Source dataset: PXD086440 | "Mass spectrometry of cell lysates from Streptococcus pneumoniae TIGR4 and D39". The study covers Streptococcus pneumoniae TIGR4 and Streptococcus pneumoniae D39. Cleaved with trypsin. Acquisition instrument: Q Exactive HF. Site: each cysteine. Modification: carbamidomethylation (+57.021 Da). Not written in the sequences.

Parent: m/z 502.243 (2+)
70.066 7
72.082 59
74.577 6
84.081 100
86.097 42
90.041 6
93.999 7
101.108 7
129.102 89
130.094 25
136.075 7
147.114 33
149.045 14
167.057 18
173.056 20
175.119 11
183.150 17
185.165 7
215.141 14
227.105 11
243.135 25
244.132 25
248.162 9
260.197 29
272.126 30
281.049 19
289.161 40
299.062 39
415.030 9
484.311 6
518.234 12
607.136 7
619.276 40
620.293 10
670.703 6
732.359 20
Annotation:
imm(V): 72.082
imm(L/I): 86.097
b2: 173.056
y1: 175.119
a3: 244.132
b3: 272.126
y2: 289.161
y4: 518.234
y5: 619.276
y6: 732.359
Possible peptides:
1. DGVITNDNR, probability 99%
PTMs: none
Elemental formula: C39H66N14O17
Monoisotopic mass: 1002.4730 Da
Share of listed intensity explained: 36%
Source protein: Phosphoglycerate kinase (pgk, Q04LZ5)
Residues: 28-36
Measured neutral mass: 1002.471 Da